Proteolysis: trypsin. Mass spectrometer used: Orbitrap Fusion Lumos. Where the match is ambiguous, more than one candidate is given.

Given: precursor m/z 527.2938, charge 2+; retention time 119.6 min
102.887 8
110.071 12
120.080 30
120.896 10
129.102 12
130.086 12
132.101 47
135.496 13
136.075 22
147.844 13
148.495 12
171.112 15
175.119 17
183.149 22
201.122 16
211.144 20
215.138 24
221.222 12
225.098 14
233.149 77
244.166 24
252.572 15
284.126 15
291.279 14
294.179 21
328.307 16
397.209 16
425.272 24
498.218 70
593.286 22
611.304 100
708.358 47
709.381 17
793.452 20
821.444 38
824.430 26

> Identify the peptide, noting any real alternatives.
IPADVDPLTI
Confidence in the match: confident

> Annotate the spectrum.
132.101 y(1)+; 183.149 a(2)+; 211.144 b(2)+; 215.138 y(2)-H2O+; 233.149 y(2)+; 284.126 PAD internal; 397.209 b(4)+; 425.272 y(4)-H2O+; 498.218 PADVD internal; 593.286 b(6)-H2O+; 611.304 b(6)+; 708.358 b(7)+; 821.444 b(8)+